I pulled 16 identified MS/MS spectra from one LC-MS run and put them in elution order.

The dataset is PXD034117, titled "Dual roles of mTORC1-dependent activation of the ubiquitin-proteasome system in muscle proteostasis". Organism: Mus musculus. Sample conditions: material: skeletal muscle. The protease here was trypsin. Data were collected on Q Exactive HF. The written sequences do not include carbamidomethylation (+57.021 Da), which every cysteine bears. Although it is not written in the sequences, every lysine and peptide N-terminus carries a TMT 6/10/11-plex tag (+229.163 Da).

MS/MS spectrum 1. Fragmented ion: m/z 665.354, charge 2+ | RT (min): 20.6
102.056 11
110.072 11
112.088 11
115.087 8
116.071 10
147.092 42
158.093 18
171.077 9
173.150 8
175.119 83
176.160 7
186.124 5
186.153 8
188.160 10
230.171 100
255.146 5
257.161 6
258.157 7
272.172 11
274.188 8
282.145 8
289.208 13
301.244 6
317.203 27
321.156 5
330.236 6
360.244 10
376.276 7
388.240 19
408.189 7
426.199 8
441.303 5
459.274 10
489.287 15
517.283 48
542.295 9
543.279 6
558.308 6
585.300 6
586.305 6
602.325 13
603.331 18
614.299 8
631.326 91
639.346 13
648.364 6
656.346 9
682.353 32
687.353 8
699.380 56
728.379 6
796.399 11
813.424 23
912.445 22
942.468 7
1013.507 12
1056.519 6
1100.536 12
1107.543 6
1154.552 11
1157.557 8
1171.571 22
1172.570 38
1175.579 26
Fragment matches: 230.171 = intact tag | 631.326 = b4 | 175.119 = y1 | 699.380 = y7 | 517.283 = b3 | 682.353 = y7-NH3 | 317.203 = b1 | 813.424 = y8 | 388.240 = b2 | 158.093 = y1-NH3 | 603.331 = a4 | 489.287 = a3 | 602.325 = y6 | 289.208 = a1 | 1013.507 = y10 | 112.088 = imm R-NH3 | 102.056 = imm E | 796.399 = y8-NH3 | 360.244 = a2 | 656.346 = precursor-H2O²⁺ | 282.145 = internal PPS | 274.188 = y2 | 426.199 = internal PPSGS | 614.299 = b4-NH3 | 942.468 = y9 | 1056.519 = b9 | 257.161 = y2-NH3 | 585.300 = y6-NH3 | 728.379 = b5
Possible identities:
1. SAENPPSGSVR (high)
Elemental formula: C52[13C]4H93N16[15N]O20
Intensity explained: 64%
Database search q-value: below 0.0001
Protein match: Mortality factor 4-like protein 2 (Morf4l2, Q9R0Q4)

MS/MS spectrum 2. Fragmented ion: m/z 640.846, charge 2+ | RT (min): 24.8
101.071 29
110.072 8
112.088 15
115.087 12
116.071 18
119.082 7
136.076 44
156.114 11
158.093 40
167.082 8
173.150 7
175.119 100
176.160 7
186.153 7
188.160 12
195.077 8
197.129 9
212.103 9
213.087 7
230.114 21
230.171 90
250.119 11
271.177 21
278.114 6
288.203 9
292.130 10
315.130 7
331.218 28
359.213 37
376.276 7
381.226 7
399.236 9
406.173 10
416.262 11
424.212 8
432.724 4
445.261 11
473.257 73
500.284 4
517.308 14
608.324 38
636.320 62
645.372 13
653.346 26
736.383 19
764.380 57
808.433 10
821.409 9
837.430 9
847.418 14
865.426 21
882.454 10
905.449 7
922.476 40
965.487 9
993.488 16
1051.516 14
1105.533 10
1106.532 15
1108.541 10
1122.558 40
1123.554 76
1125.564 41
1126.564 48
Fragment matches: 175.119 = y1 | 230.171 = intact tag | 473.257 = b2 | 636.320 = b3 | 764.380 = b4 | 136.076 = imm Y | 922.476 = y7 | 158.093 = y1-NH3 | 608.324 = a3 | 359.213 = b1 | 101.071 = imm Q | 331.218 = a1 | 865.426 = b5 | 230.114 = internal QT | 271.177 = y2-NH3 | 736.383 = a4 | 993.488 = b6 | 112.088 = imm R-NH3 | 847.418 = b5-H2O | 517.308 = y4 | 645.372 = y5 | 445.261 = a2 | 416.262 = y3 | 250.119 = internal NY-CO | 292.130 = internal YQ | 808.433 = y6 | 406.173 = internal NYQ | 965.487 = a6 | 288.203 = y2 | 837.430 = a5 | 212.103 = internal QT-H2O | 399.236 = y3-NH3 | 905.449 = y7-NH3 | 278.114 = internal NY | 500.284 = y4-NH3
Possible identities:
1. ENYQTQLR (high)
Elemental formula: C52[13C]4H90N15[15N]O18
Intensity explained: 67%
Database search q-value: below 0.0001
Protein match: Nebulin-related-anchoring protein (Nrap, Q80XB4)

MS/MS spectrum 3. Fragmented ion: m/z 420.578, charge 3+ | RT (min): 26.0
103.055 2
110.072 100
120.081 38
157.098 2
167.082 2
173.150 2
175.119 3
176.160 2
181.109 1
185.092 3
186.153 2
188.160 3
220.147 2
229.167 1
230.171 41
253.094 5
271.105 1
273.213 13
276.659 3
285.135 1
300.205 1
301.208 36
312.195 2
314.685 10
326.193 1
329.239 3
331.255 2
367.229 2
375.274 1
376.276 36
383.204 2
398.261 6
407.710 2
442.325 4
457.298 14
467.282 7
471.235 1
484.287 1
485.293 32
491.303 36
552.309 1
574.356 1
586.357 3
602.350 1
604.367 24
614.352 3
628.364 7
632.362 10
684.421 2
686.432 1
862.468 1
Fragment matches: 110.072 = imm H | 230.171 = intact tag | 120.081 = imm F | 301.208 = b1 | 491.303 = y2 | 376.276 = y1 | 485.293 = b3 | 604.367 = a4 | 457.298 = a3 | 273.213 = a1 | 632.362 = b4 | 314.685 = y3²⁺ | 467.282 = b3-H2O | 628.364 = y3 | 398.261 = b2 | 253.094 = internal HD | 185.092 = internal PS | 614.352 = b4-H2O | 157.098 = internal PS-CO | 167.082 = internal PS-H2O | 285.135 = internal FH | 862.468 = y5
Possible identities:
1. APSFHDK (high)
Elemental formula: C52[13C]8H92N12[15N]2O15
Intensity explained: 89%
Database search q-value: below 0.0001
Protein match: Cytochrome c oxidase subunit 7B, mitochondrial (Cox7b, P56393)

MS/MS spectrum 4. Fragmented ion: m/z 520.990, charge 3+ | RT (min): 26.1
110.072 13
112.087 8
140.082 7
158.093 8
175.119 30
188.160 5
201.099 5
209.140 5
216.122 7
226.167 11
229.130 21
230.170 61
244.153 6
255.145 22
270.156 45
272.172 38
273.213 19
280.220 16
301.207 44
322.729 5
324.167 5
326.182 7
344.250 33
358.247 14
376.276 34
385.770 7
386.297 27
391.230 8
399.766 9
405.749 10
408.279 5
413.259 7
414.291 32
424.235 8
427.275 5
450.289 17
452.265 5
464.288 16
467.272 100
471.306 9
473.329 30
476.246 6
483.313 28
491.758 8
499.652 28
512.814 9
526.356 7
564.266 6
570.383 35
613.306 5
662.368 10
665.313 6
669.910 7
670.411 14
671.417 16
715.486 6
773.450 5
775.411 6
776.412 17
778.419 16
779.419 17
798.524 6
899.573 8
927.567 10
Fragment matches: 230.170 = intact tag | 570.383 = y3 | 376.276 = y1 | 473.329 = y2 | 499.652 = precursor-CH4SO³⁺ | 358.247 = b3²⁺ | 927.567 = b5-CH4SO | 798.524 = b4-CH4SO | 715.486 = b3 | 322.729 = b2²⁺
Possible identities:
1. KGAM[Oxidation]EPPK (fairly high)
Elemental formula: C61[13C]12H124N13[15N]3O18S
Intensity explained: 22%
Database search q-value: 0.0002
Protein match: Myomesin-1 (Myom1, Q62234)
Probably co-isolated: SSCTVSVHVSDR [z=3] - 175.119 = y1 | 476.246 = y4 | 564.266 = b3 | 613.306 = y5 | 665.313 = b4

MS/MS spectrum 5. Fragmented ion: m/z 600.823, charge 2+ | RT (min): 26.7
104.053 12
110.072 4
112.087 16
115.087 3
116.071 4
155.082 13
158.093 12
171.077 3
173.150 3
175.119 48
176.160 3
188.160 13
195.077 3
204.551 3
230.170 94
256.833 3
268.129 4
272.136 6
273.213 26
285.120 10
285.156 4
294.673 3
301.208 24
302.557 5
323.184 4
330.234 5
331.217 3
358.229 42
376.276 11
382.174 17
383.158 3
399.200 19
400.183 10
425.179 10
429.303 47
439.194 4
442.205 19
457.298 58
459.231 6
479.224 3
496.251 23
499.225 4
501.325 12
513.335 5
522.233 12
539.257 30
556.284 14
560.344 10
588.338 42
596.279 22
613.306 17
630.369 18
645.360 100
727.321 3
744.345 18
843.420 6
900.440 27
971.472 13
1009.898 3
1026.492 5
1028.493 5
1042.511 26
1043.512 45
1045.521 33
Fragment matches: 645.360 = b5 | 230.170 = intact tag | 457.298 = b3 | 175.119 = y1 | 429.303 = a3 | 358.229 = b2 | 588.338 = b4 | 539.257 = y5-NH3 | 900.440 = y9 | 273.213 = a1 | 301.208 = b1 | 596.279 = y6-NH3 | 442.205 = y4-NH3 | 744.345 = y7 | 382.174 = internal PP[Oxidation]GN | 613.306 = y6 | 112.087 = imm R-NH3 | 556.284 = y5 | 155.082 = internal GP | 104.053 = imm M | 158.093 = y1-NH3 | 560.344 = a4 | 285.120 = internal P[Oxidation]GN | 459.231 = y4 | 843.420 = y8 | 272.136 = y2-NH3 | 330.234 = a2 | 268.129 = internal GPP[Oxidation] | 727.321 = y7-NH3 | 171.077 = internal P[Oxidation]G
Possible identities:
1. AGVMGPP[Oxidation]GNR (fairly high)
Elemental formula: C47[13C]4H86N15[15N]O15S
Intensity explained: 70%
Protein match: Collagen alpha-2(I) chain (Col1a2, Q01149)

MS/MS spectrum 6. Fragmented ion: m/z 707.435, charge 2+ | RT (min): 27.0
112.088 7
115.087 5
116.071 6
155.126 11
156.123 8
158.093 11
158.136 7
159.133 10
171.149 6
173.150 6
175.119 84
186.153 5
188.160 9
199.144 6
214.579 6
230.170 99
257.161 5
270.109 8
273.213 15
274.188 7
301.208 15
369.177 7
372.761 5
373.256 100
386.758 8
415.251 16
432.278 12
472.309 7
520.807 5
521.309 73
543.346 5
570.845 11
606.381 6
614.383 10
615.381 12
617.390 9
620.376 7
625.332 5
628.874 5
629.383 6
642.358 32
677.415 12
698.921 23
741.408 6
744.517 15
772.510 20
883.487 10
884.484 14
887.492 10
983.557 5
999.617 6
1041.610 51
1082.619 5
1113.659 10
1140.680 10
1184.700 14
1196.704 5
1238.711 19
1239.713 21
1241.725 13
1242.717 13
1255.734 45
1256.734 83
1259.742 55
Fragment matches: 373.256 = y3 | 230.170 = intact tag | 175.119 = y1 | 521.309 = b6²⁺ | 1041.610 = b6 | 642.358 = y6 | 698.921 = precursor-NH3²⁺ | 772.510 = b3 | 415.251 = b2 | 301.208 = b1 | 744.517 = a3 | 273.213 = a1 | 158.093 = y1-NH3 | 570.845 = b7²⁺ | 1113.659 = y8 | 1140.680 = b7 | 270.109 = internal PGD | 620.376 = b8²⁺ | 472.309 = internal NK | 112.088 = imm R-NH3 | 274.188 = y2 | 369.177 = internal PGDV | 199.144 = internal VV | 999.617 = y7 | 171.149 = internal VV-CO | 625.332 = y6-NH3 | 257.161 = y2-NH3
Possible identities:
1. ANKPGDVVR (high)
Elemental formula: C56[13C]8H110N16[15N]2O17
Intensity explained: 57%
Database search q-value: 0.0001
Protein match: Cytosol aminopeptidase (Lap3, Q9CPY7)

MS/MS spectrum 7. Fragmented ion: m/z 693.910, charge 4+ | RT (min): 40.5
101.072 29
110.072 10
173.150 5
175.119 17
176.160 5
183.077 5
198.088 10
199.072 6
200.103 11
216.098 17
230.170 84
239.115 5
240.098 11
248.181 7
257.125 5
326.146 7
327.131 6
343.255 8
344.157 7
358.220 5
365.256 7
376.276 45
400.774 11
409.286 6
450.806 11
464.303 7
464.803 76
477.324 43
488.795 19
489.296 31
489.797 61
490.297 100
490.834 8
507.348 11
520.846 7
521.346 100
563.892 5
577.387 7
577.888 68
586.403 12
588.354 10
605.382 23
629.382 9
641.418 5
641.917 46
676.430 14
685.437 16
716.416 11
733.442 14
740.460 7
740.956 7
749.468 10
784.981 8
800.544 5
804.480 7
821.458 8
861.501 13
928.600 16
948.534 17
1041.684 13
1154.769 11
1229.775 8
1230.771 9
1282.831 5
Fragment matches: 521.346 = b6²⁺ | 230.170 = intact tag | 464.803 = b5²⁺ | 577.888 = b7²⁺ | 641.917 = b8²⁺ | 376.276 = y1 | 477.324 = y2 | 101.072 = imm Q | 605.382 = y3 | 948.534 = y7 | 216.098 = internal QS | 928.600 = b5 | 685.437 = b9²⁺ | 676.430 = b9-H2O²⁺ | 733.442 = y4 | 1041.684 = b6 | 861.501 = y6 | 1154.769 = b7 | 716.416 = y4-NH3 | 200.103 = internal AQ | 400.774 = b4²⁺ | 198.088 = internal QS-H2O | 749.468 = b10²⁺ | 588.354 = y3-NH3 | 784.981 = b11²⁺ | 344.157 = internal QSQ | 326.146 = internal QSQ-H2O | 740.956 = b10-NH3²⁺ | 804.480 = y5 | 365.256 = b3²⁺ | 740.460 = b10-H2O²⁺ | 257.125 = internal QQ | 800.544 = b4 | 358.220 = y4-H2O²⁺ | 1282.831 = b8
Possible identities:
1. KAAAQLLQSQAQQSGAQQTK (fairly high)
Elemental formula: C110[13C]12H209N32[15N]3O37
Intensity explained: 65%
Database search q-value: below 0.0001
Protein match: Septin-11 (Septin11, Q8C1B7)

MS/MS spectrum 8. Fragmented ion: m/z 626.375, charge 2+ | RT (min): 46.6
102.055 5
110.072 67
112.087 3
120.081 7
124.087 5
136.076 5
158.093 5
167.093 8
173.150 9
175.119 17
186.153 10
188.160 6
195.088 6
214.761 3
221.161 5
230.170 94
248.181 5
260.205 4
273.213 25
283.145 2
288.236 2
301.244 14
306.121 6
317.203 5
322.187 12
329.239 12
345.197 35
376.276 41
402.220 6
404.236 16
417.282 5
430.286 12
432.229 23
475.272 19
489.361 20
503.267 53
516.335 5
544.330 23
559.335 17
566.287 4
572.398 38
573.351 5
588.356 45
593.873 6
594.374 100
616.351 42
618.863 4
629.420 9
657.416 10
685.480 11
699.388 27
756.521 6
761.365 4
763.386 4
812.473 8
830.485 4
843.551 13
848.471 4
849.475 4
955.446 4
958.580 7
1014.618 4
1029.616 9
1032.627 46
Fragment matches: 594.374 = precursor-CH4SO²⁺ | 230.170 = intact tag | 503.267 = b3 | 588.356 = a4 | 616.351 = b4 | 376.276 = y1 | 572.398 = y3-CH4SO | 699.388 = b5-CH4SO | 489.361 = y2 | 475.272 = a3 | 685.480 = y4-CH4SO | 812.473 = b6-CH4SO | 102.055 = imm E | 317.203 = b1 | 763.386 = b5
Possible identities:
1. SGELM[Oxidation]IK (fairly high)
Elemental formula: C49[13C]8H100N10[15N]2O16S
Intensity explained: 50%
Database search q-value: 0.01
Protein match: FYVE and coiled-coil domain-containing protein 1 (Fyco1, Q8VDC1)

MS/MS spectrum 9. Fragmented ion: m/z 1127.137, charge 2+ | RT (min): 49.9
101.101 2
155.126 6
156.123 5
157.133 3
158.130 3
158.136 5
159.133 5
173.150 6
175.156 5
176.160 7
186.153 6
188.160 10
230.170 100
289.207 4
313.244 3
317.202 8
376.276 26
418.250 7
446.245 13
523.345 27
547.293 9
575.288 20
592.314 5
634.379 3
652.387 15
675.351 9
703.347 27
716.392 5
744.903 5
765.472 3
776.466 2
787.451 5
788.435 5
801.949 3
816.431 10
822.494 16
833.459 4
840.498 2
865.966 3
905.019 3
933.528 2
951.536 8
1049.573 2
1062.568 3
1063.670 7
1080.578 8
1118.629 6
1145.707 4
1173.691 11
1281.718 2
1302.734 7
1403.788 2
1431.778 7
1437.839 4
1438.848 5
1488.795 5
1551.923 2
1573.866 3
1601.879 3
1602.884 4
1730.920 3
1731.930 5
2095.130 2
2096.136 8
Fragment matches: 230.170 = intact tag | 703.347 = b4 | 523.345 = y2 | 376.276 = y1 | 575.288 = b3 | 822.494 = y5 | 652.387 = y3 | 446.245 = b2 | 1173.691 = b6 | 816.431 = b5 | 547.293 = a3 | 675.351 = a4 | 951.536 = y6 | 1080.578 = y7 | 317.202 = b1 | 1302.734 = b7 | 418.250 = a2 | 1431.778 = b8 | 1118.629 = precursor-NH3²⁺ | 788.435 = a5 | 716.392 = b8²⁺ | 1488.795 = b9 | 1731.930 = b11+i | 1438.848 = y8+i | 744.903 = b9²⁺ | 289.207 = a1 | 1437.839 = y8 | 1602.884 = b10+i | 865.966 = b11²⁺ | 1062.568 = y7-H2O | 1601.879 = b10 | 634.379 = y3-H2O | 1730.920 = b11 | 765.472 = y4 | 1403.788 = a8 | 933.528 = y6-H2O
Possible identities:
1. SEEQLKEEGIEFK (high)
Elemental formula: C92[13C]12H168N19[15N]3O32
Intensity explained: 77%
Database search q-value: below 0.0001
Protein match: Dihydrolipoyl dehydrogenase, mitochondrial (Dld, O08749)

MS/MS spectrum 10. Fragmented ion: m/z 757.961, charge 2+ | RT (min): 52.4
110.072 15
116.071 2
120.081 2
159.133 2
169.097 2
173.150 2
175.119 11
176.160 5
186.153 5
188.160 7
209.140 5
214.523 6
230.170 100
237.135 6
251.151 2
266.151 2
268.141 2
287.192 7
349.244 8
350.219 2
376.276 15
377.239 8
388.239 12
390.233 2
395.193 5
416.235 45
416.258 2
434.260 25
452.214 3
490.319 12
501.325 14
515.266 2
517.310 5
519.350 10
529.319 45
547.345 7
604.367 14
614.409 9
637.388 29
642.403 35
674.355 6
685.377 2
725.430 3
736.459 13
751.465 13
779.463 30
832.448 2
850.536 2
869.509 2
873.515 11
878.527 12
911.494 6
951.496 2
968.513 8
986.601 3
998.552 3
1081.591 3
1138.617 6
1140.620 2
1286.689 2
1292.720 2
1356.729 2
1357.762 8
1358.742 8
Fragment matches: 230.170 = intact tag | 416.235 = b2 | 529.319 = b3 | 642.403 = b4 | 779.463 = b5 | 637.388 = y3 | 110.072 = imm H | 376.276 = y1 | 501.325 = a3 | 736.459 = y4 | 751.465 = a5 | 490.319 = y2 | 388.239 = a2 | 878.527 = b6 | 873.515 = y5 | 614.409 = a4 | 287.192 = b1 | 237.135 = internal HV | 209.140 = internal HV-CO | 986.601 = y6 | 120.081 = imm F | 251.151 = internal IH | 850.536 = a6 | 350.219 = internal IHV | 390.233 = b5²⁺
Possible identities:
1. GELIHVFNK (high)
Elemental formula: C65[13C]8H117N15[15N]2O17
Intensity explained: 69%
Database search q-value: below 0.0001
Protein match: Cytosolic 5'-nucleotidase 3A (Nt5c3a, Q9D020)

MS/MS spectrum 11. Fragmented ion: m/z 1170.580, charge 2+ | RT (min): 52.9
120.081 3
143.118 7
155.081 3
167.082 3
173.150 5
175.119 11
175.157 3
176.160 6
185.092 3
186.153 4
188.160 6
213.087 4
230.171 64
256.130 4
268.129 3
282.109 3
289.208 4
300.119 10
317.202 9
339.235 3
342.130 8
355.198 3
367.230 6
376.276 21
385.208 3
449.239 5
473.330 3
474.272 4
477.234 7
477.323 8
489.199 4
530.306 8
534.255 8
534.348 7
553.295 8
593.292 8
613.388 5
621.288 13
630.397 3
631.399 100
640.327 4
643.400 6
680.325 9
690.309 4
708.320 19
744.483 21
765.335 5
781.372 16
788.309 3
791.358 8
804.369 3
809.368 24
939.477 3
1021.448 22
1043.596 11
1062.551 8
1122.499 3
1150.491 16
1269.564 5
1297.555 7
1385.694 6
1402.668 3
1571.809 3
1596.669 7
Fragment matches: 631.399 = y4 | 230.171 = intact tag | 809.368 = b6 | 1021.448 = b8 | 376.276 = y1 | 744.483 = y5 | 708.320 = b5 | 781.372 = a6 | 1150.491 = b9 | 621.288 = b4 | 1043.596 = y8 | 300.119 = internal PSD | 317.202 = b1 | 680.325 = a5 | 791.358 = b6-H2O | 477.323 = y2 | 342.130 = internal PDE | 534.255 = b3 | 593.292 = a4 | 1297.555 = b10 | 477.234 = b2 | 1596.669 = b13 | 534.348 = y3 | 449.239 = a2 | 1269.564 = a10 | 613.388 = y4-H2O | 213.087 = internal PD | 690.309 = b5-H2O | 489.199 = internal PDEF | 289.208 = a1 | 256.130 = internal PGT | 1122.499 = a9 | 120.081 = imm F | 185.092 = internal PS | 282.109 = internal PSD-H2O | 167.082 = internal PS-H2O | 155.081 = internal PG
Possible identities:
1. SCGSSTPDEFPSDIPGTK (high)
Elemental formula: C94[13C]8H160N22[15N]2O36S
Intensity explained: 79%
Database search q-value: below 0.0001
Protein match: Eukaryotic translation initiation factor 2 subunit 3, Y-linked (Eif2s3y, Q9Z0N2)

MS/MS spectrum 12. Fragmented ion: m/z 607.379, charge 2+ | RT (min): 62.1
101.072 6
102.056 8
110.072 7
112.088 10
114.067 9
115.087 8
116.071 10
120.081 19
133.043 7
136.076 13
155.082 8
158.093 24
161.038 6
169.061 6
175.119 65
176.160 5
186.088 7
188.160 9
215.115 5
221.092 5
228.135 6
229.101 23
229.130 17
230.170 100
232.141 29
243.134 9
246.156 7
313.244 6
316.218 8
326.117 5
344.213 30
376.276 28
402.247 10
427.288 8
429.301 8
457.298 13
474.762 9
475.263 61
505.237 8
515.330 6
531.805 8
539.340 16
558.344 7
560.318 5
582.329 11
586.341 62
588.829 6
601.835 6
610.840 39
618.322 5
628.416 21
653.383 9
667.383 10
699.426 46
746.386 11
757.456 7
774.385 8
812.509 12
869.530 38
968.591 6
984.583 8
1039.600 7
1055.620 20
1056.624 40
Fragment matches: 230.170 = intact tag | 175.119 = y1 | 586.341 = b3 | 699.426 = b4 | 869.530 = b6 | 344.213 = b1 | 158.093 = y1-NH3 | 628.416 = y6 | 229.130 = y2-NH3 | 457.298 = b2 | 812.509 = b5 | 402.247 = y4 | 112.088 = imm R-NH3 | 316.218 = a1 | 429.301 = a2 | 102.056 = imm E | 246.156 = y2 | 757.456 = y7 | 558.344 = a3 | 515.330 = y5 | 228.135 = internal GVA | 968.591 = b7
Possible identities:
1. NLELLGVAR (high)
Elemental formula: C51[13C]4H97N14[15N]O15
Intensity explained: 49%
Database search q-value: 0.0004
Protein match: Large ribosomal subunit protein uL18m (Mrpl18, Q9CQL5)

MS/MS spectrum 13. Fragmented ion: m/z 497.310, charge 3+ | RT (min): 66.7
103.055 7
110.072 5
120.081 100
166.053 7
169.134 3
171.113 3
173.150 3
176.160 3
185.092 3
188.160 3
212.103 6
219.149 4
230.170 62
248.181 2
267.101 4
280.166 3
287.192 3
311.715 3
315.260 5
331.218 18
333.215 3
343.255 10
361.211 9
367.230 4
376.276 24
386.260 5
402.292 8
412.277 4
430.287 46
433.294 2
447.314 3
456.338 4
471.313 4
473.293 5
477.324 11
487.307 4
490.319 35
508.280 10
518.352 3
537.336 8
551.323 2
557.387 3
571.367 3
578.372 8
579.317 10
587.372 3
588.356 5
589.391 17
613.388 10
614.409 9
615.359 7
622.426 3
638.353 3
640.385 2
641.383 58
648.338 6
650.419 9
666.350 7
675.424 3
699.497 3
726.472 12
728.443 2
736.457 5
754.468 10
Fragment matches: 120.081 = imm F | 230.170 = intact tag | 641.383 = b4 | 430.287 = b2 | 490.319 = y2 | 376.276 = y1 | 331.218 = b1 | 589.391 = y3 | 726.472 = a5 | 754.468 = b5 | 613.388 = a4 | 402.292 = a2 | 212.103 = internal PN | 473.293 = y2-NH3 | 736.457 = y4 | 412.277 = b2-H2O
Possible identities:
1. TVPNIFVNK (high)
Elemental formula: C64[13C]8H118N14[15N]2O17
Intensity explained: 65%
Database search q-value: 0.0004
Protein match: Thioredoxin reductase 3 (Txnrd3, Q99MD6)
Probably co-isolated: MFASFPTTK [z=3] - 477.324 = y2 | 508.280 = b2 | 578.372 = y3 | 579.317 = b3 | 666.350 = b4 | 675.424 = y4

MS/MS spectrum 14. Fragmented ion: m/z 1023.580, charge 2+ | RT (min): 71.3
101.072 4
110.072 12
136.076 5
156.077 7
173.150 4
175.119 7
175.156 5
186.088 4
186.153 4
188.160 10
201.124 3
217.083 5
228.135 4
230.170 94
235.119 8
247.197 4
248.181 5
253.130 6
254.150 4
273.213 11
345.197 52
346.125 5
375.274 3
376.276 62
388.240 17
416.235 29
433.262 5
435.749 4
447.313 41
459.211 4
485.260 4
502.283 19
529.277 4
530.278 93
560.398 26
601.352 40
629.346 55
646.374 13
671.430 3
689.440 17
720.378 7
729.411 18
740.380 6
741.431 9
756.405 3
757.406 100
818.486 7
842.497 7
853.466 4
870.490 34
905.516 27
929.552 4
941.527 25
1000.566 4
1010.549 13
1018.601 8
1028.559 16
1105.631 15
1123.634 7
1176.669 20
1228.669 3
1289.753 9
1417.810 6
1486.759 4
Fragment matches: 757.406 = b5 | 230.170 = intact tag | 530.278 = b3 | 376.276 = y1 | 629.346 = b4 | 345.197 = b1 | 447.313 = y2 | 601.352 = a4 | 870.490 = b6 | 416.235 = b2 | 905.516 = y6 | 560.398 = y3 | 941.527 = b7 | 1176.669 = y9 | 502.283 = a3 | 729.411 = a5 | 689.440 = y4 | 388.240 = a2 | 1028.559 = b8 | 1105.631 = y8 | 1010.549 = b8-H2O | 1289.753 = y10 | 1018.601 = y7 | 818.486 = y5 | 842.497 = a6 | 1123.634 = b9-H2O | 740.380 = b5-NH3 | 1417.810 = y11 | 346.125 = internal SEE | 217.083 = internal SE | 228.135 = internal VQ | 1000.566 = a8 | 101.072 = imm Q | 1486.759 = b12 | 459.211 = internal ISEE | 186.088 = internal AN | 853.466 = b6-NH3 | 671.430 = y4-H2O | 1228.669 = b10 | 201.124 = internal SI
Possible identities:
1. DANVQIASISEELAK (high)
Elemental formula: C83[13C]8H154N20[15N]2O30
Intensity explained: 86%
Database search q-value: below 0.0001

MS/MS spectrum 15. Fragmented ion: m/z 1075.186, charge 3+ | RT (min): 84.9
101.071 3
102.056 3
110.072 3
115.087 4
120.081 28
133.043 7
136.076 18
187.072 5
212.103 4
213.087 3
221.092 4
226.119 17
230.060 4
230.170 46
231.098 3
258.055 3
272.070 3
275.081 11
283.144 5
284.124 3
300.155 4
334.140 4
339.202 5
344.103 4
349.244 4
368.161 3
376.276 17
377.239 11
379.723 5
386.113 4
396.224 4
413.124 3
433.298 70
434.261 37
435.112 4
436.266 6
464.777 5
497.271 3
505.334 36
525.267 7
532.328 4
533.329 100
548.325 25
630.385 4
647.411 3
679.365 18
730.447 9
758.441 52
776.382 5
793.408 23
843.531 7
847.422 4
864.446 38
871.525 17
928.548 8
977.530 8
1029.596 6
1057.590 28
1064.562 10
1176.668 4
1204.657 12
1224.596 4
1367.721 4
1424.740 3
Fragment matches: 533.329 = b3 | 433.298 = y2 | 758.441 = b5 | 230.170 = intact tag | 864.446 = y6 | 434.261 = b2 | 505.334 = a3 | 1057.590 = b8 | 120.081 = imm F | 548.325 = y3 | 793.408 = y5 | 679.365 = y4 | 136.076 = imm Y | 871.525 = b6 | 376.276 = y1 | 226.119 = internal PQ | 1204.657 = b9 | 275.081 = internal CN | 377.239 = b1 | 1064.562 = y8 | 730.447 = a5 | 928.548 = b7 | 977.530 = y7 | 525.267 = internal PQIGE | 843.531 = a6 | 133.043 = imm C(cam) | 1029.596 = a8 | 339.202 = internal PQI | 187.072 = internal GE | 776.382 = y5-NH3 | 847.422 = y6-NH3 | 1176.668 = a9 | 300.155 = internal IGE | 334.140 = internal GEF | 630.385 = b4 | 435.112 = internal CNC | 1367.721 = b10 | 221.092 = internal YG | 1224.596 = y9 | 349.244 = a1 | 396.224 = internal PQIG | 213.087 = internal TE-H2O | 368.161 = internal FYG | 102.056 = imm E | 1424.740 = b11 | 231.098 = internal TE | 101.071 = imm Q
Possible identities:
1. FGVPQIGEFYGATECNCSIANMDGK (high)
Elemental formula: C134[13C]8H217N33[15N]2O44S3
Intensity explained: 92%
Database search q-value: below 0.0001
Protein match: Long-chain fatty acid transport protein 1 (Slc27a1, Q60714)

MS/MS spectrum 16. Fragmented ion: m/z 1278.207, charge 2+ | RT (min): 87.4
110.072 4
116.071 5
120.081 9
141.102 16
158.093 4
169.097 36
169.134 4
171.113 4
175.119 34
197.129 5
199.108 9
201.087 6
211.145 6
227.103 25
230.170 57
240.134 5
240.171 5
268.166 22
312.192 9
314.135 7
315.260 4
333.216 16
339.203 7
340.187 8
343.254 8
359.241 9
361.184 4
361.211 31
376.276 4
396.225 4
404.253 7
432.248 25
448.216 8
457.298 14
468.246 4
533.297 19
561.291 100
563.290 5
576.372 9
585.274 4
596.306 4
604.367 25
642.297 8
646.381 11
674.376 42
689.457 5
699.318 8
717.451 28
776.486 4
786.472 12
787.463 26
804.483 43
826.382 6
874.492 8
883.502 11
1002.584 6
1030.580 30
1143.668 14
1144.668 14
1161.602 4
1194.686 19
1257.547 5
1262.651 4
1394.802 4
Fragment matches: 561.291 = b3 | 230.170 = intact tag | 674.376 = b4 | 175.119 = y1 | 361.211 = b1 | 787.463 = b5 | 432.248 = b2 | 268.166 = internal PVA | 533.297 = a3 | 1194.686 = y11 | 333.216 = a1 | 883.502 = y8 | 646.381 = a4 | 359.241 = y3 | 199.108 = internal TP | 312.192 = internal PLT | 874.492 = b6 | 404.253 = a2 | 211.145 = internal PL | 201.087 = internal AE | 197.129 = internal VP | 1161.602 = b9 | 396.225 = internal PVAQ | 171.113 = internal VA | 158.093 = y1-NH3 | 169.134 = internal VP-CO | 596.306 = internal PVAQEA | 1394.802 = y13 | 1262.651 = b10
Possible identities:
1. MAEILSGTETVPLTPVAQEALR (high)
Elemental formula: C109[13C]4H192N27[15N]O36S
Intensity explained: 56%
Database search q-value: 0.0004
Protein match: Titin (Ttn, A2ASS6)